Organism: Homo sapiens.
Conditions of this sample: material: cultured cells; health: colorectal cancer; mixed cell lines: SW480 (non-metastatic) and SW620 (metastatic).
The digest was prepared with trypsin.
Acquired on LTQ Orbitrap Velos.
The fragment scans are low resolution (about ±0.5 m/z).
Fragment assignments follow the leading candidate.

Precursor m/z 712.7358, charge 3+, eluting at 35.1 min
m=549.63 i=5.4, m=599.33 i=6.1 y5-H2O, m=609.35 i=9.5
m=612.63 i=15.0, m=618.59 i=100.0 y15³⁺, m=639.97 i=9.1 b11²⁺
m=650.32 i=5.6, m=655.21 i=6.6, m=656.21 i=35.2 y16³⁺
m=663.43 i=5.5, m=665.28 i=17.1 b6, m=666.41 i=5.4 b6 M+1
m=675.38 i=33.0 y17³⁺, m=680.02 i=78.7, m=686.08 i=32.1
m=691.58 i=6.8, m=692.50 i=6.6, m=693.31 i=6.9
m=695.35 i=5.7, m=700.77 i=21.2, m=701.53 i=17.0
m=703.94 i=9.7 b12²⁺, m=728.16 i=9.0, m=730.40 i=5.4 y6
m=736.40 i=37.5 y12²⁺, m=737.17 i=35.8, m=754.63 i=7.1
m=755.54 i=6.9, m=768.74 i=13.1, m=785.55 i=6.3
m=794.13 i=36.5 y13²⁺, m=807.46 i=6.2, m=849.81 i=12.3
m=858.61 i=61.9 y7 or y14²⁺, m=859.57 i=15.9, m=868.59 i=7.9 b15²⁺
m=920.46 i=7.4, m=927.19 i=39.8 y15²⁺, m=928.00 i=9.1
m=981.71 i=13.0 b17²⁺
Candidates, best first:
1. LGIHEDSQNRKKLSELLR (prob. 90%)
Mods: none
Backbone bonds with an ion: 9 of 17
Protein's organism: Homo sapiens
Observed mass: 2135.186 Da